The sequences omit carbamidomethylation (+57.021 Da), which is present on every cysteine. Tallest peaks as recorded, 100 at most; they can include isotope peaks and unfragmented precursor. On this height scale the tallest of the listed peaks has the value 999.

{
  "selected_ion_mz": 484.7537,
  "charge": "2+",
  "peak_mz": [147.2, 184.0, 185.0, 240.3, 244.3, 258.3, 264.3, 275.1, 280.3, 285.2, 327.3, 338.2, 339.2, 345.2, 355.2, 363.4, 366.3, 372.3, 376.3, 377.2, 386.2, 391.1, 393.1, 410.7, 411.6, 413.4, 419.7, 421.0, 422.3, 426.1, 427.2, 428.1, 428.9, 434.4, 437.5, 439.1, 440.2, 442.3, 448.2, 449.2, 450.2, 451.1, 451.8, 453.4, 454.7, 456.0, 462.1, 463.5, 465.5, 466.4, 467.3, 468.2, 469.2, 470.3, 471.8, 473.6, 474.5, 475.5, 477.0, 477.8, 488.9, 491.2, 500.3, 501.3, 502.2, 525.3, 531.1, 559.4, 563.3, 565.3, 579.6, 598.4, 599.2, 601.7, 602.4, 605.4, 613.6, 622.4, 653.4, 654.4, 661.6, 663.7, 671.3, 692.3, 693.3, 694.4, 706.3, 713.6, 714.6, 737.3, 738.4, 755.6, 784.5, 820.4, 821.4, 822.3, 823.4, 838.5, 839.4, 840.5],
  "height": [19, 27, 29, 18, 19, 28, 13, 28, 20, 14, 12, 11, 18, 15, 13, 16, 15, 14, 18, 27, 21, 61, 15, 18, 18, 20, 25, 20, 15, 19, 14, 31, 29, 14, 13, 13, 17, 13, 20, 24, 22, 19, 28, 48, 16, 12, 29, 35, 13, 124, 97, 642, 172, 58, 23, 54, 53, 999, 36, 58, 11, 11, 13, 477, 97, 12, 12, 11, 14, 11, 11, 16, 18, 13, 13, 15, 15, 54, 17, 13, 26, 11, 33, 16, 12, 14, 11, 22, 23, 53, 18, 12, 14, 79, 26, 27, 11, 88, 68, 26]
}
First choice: RFNM[+15.9949]EKK
Confidence: 75%
Neutral mass: 967.493 Da
Peak identities: 475.5 = precursor-H2O++; 275.1 = y2; 258.3 = y2-NH3; 822.3 = b6; 386.2 = y3-H2O; 823.4 = b6 isotope

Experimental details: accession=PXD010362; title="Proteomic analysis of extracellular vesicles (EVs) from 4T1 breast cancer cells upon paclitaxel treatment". Sample origin: Mus musculus. MS/MS acquired on LTQ Orbitrap Elite. The fragment scans are low resolution (about ±0.5 m/z).